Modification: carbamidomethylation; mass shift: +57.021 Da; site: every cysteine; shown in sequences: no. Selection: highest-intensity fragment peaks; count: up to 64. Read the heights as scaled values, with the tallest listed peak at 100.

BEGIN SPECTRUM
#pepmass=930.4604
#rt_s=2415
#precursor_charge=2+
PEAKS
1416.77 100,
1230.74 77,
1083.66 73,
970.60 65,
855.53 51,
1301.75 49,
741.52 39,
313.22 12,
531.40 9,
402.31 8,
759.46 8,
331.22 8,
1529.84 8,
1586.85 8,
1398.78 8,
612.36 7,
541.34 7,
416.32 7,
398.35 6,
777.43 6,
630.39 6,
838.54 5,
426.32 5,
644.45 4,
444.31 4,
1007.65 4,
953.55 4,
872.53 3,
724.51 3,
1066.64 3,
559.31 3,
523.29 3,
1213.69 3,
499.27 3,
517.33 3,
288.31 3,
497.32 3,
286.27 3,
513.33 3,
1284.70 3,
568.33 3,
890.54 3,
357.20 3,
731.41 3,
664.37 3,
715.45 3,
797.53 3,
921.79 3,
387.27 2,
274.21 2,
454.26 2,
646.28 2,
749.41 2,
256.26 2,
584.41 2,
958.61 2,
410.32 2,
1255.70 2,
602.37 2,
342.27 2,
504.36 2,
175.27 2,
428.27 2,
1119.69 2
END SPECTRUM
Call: N[Deamidated]GTGIDAFIDNPIENLR, 98%
Modifications: deamidation on N1 | Share of listed intensity explained: 90% | Bonds covered: 14 of 16 | Measured neutral mass: 1858.906 Da | Order taken from the database: N1-T3
Labelled peaks: y1 (175.27), b3-H2O (256.26), b3 (274.21), y2 (288.31), b4-H2O (313.22), b4 (331.22), y3 (402.31), a5 (416.32), b5-H2O (426.32), b5 (444.31), y4-H2O (513.33), y4 (531.40), b6-H2O (541.34), b6 (559.31), a7 (602.37), b7-H2O (612.36), b7 (630.39), y5 (644.45), y6-NH3 (724.51), y6 (741.52), a8 (749.41), b8-H2O (759.46), b8 (777.43), y7-NH3 (838.54), y7 (855.53), b9-H2O (872.53), b9 (890.54), y8-NH3 (953.55), y8 (970.60), y9-NH3 (1066.64), y9 (1083.66), b11 (1119.69), y10-NH3 (1213.69), y10 (1230.74), y11-NH3 (1284.70), y11 (1301.75), y12-H2O (1398.78), y12 (1416.77), y13 (1529.84), y14 (1586.85)

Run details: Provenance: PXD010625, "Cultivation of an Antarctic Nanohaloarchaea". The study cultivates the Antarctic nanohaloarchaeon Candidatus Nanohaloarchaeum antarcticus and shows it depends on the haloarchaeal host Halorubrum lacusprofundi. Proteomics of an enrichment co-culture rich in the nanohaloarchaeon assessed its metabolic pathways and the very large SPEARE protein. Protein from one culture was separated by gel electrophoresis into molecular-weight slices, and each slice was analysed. Sample conditions: run type: fraction series; organism: Candidatus Nanohaloarchaeum antarcticus with Halorubrum lacusprofundi (enrichment co-culture); material: cells (whole cell protein extract); extract: SDS-PAGE gel slice, in-gel trypsin digest; fraction: gel slice 52-95 kDa. Digestion protease: trypsin. For these measurements the instrument was Orbitrap Fusion Lumos. The fragment scans are low resolution (about ±0.5 m/z).